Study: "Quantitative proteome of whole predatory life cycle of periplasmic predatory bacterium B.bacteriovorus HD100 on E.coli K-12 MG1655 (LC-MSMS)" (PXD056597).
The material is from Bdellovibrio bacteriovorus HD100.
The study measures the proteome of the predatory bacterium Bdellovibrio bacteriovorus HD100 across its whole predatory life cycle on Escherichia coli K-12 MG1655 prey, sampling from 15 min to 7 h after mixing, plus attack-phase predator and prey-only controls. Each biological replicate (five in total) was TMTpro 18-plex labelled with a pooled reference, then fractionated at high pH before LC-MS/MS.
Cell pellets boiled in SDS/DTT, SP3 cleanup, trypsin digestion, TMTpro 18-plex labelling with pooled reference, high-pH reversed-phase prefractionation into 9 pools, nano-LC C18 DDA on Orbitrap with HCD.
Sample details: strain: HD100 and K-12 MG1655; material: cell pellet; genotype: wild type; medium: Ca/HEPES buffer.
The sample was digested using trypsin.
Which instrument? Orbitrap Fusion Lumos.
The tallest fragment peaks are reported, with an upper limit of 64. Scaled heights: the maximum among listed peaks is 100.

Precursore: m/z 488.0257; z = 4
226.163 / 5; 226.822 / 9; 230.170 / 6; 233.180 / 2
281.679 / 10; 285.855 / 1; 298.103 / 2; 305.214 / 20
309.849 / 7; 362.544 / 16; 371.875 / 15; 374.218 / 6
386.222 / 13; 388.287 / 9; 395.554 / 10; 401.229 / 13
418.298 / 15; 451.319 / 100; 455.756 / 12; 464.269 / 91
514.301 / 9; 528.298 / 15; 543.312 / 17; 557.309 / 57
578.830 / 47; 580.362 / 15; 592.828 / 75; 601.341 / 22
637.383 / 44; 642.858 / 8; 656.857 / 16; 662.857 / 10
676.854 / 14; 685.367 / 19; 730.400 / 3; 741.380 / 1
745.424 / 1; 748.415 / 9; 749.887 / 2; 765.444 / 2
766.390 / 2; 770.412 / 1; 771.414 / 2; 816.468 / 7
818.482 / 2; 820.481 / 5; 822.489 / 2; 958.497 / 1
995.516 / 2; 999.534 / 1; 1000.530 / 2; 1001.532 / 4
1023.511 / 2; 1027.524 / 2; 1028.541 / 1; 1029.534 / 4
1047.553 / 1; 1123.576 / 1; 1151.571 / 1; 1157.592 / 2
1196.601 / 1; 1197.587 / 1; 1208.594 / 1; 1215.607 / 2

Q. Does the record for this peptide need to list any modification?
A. Yes, the peptide bears a TMTpro tag on the N-terminus and a TMTpro tag on K11.

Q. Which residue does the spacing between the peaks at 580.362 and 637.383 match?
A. Taking the difference yields 57.021, in agreement with glycine (G), residue mass 57.021.

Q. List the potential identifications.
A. (+304.21)-LTHRDWAQGEK(+304.21)
Match confidence: 0.99

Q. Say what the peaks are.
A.
y1 2+	226.163
y2-H2O 2+	281.679
intact tag	305.214
b5 3+	309.849
b6 3+	371.875
y4-H2O 2+	374.218
b7 3+	395.554
b1	418.298
y1	451.319
b5-NH3 2+	455.756
b5 2+	464.269
b6 2+	557.309
y2	580.362
b7 2+	592.828
y3	637.383
b8 2+	656.857
b9-NH3 2+	676.854
b9 2+	685.367
b10-NH3 2+	741.380
y4-NH3	748.415
b10 2+	749.887
y4	765.444

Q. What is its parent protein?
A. Prepilin-type N-terminal cleavage/methylation domain-containing protein (Bd2725, Q6MJP5), residues 130 to 140.

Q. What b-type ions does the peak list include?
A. b1, b5, b6, b7, b8, b9 and b10.